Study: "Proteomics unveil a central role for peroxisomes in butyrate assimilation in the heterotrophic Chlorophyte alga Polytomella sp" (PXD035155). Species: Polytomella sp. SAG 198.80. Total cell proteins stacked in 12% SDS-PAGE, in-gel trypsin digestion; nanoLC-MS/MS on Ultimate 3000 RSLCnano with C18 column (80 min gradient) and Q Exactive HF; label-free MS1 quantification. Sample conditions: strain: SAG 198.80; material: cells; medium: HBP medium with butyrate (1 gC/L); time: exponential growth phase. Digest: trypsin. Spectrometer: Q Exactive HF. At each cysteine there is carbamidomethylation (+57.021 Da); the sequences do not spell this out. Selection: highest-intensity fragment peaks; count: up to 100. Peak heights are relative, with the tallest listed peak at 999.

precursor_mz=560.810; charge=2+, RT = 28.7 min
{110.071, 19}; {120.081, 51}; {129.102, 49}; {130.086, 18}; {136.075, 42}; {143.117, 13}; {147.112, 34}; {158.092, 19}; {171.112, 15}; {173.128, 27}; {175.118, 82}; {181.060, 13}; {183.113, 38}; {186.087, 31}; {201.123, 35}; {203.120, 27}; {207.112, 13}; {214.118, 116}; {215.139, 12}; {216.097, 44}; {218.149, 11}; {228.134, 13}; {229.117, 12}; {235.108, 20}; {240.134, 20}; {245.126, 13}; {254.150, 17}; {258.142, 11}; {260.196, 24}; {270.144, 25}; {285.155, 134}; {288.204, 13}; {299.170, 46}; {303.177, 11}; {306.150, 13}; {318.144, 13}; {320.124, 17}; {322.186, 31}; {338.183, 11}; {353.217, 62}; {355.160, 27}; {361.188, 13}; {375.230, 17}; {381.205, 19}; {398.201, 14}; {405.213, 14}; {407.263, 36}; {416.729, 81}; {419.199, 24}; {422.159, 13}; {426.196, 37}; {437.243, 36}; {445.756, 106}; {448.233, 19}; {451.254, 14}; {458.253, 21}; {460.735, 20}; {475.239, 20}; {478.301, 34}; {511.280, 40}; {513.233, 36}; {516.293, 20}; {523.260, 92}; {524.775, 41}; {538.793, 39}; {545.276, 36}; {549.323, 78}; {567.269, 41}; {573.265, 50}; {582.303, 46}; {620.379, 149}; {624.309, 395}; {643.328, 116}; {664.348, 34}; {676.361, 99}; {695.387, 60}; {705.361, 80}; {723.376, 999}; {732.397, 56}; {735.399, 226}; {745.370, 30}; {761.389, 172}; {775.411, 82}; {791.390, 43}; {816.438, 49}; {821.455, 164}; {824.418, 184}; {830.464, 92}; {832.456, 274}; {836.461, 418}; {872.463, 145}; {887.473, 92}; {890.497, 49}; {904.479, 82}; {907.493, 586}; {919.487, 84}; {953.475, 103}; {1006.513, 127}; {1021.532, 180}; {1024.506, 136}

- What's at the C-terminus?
  That is arginine (R).

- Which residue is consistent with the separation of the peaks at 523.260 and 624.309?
  The gap amounts to 101.049; the matching residue is threonine (T) at residue mass 101.048.

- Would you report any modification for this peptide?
  No, nothing to report.

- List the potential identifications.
  1) VNAIVTSFNR - 0.99

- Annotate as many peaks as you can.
  120.081 is immonium F | 158.092 is y(1)-NH3 | 173.128 is internal VT-CO | 175.118 is y(1) | 183.113 is internal VT-H2O | 186.087 is internal NA | 201.123 is internal VT | 207.112 is internal SF-CO | 214.118 is b(2) | 235.108 is internal SF | 285.155 is b(3) | 299.170 is internal NAI | 419.199 is y(3)-NH3 | 511.280 is y(9)^2 | 523.260 is y(4) | 624.309 is y(5) | 705.361 is y(6)-H2O | 723.376 is y(6) | 832.456 is b(8) | 836.461 is y(7) | 907.493 is y(8) | 1021.532 is y(9)

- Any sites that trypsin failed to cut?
  No, none.

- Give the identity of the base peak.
  m/z 723.376, ion y(6), the last 6 residues (VTSFNR), charge 1+.

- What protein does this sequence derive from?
  Aconitate hydratase (PPAR00522_LOCUS18565, A0A7S0YT76, Polytomella parva), residues 111 to 120 (not unique: other genes encoding it, 1).

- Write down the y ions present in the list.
  y1, y4, y5, y6, y7, y8 and y9.